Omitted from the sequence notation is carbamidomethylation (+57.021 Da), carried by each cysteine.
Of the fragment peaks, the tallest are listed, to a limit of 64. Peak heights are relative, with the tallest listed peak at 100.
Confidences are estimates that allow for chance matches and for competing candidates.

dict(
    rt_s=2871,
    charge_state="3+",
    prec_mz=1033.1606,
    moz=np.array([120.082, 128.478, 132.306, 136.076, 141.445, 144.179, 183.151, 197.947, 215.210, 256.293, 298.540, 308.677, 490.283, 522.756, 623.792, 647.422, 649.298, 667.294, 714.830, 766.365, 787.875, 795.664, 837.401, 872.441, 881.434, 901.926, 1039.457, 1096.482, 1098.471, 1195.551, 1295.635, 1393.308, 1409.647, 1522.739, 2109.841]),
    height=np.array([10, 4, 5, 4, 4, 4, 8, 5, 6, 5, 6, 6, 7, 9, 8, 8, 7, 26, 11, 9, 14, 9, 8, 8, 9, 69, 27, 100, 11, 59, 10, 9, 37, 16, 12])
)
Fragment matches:
| m/z | ion |
|---|---|
| 1096.482 | y10 |
| 901.926 | b16++ |
| 1195.551 | y11 |
| 1409.647 | y13 |
| 1039.457 | y9 |
| 667.294 | y5 |
| 1522.739 | y14 |
| 787.875 | b14++ |
| 714.830 | b13-H2O++ |
| 120.082 | imm F |
| 766.365 | y6 |
| 183.151 | a2 |
| 837.401 | y7 |
Peptide matches:
* PIENKDDAFTDSLQLDVVGDSAVDEFEK selected as M+1 90%
Modifications: none; Formula: C134H206N32O52; Monoisotopic mass: 3095.4459 Da; Explained intensity: 71%; Backbone bonds with an ion: 9 of 27; From protein: Transcription factor E2F7 (E2F7, Q96AV8); Residues: 110-137

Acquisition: The origin of the sample is Homo sapiens. Protein cleavage by trypsin. Spectra were acquired by HCD fragmentation.